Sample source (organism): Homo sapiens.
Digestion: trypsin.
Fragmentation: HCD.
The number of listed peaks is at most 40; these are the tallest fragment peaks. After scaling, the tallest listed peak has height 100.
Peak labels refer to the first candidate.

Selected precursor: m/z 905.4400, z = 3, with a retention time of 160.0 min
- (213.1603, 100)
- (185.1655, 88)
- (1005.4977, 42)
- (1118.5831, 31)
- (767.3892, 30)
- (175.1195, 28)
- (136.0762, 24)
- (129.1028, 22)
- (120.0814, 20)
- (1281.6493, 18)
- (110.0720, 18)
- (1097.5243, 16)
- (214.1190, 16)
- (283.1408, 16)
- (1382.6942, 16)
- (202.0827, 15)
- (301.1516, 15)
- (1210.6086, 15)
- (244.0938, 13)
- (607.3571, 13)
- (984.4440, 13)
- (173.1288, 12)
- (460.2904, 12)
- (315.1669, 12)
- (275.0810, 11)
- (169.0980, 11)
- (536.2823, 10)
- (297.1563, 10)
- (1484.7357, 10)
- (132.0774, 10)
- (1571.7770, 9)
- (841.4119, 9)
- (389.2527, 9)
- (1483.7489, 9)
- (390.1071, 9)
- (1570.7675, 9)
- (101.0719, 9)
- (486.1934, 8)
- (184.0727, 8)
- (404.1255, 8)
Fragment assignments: {"y1+": 175.1195, "y3+": 389.2527, "y4+": 460.2904, "y5+": 607.3571, "y6+": 767.3892, "y8+": 1005.4977, "y9+": 1118.5831, "y10+": 1281.6493, "y11+": 1382.6942, "y12+": 1483.7489, "y13+": 1570.7675, "b2+": 213.1603, "y14-NH3++": 841.4119, "a2+": 185.1655, "int(NS-H2O)": 184.0727, "int(NS)": 202.0827, "int(VN)": 214.1190, "int(DQ)": 244.0938, "int(NC(cam))": 275.0810, "int(VNS-H2O)": 283.1408, "int(NSL-H2O)": 297.1563, "int(VNS)": 301.1516, "int(NSL)": 315.1669, "int(NC(cam)D)": 390.1071, "int(C(cam)DQ)": 404.1255, "Imm-Q": 101.0719, "Imm-H": 110.0720, "Imm-F": 120.0814, "Imm-Y": 136.0762, "y13+ isotope": 1571.7770}
Potential peptides:
* VLVNSLNC(cam)DQSTTYLTHC(cam)FATLR picked at isotope +1	fair, 80%
* something else	speculative, 20%
Observed mass: 2713.298 Da (M+1 peak)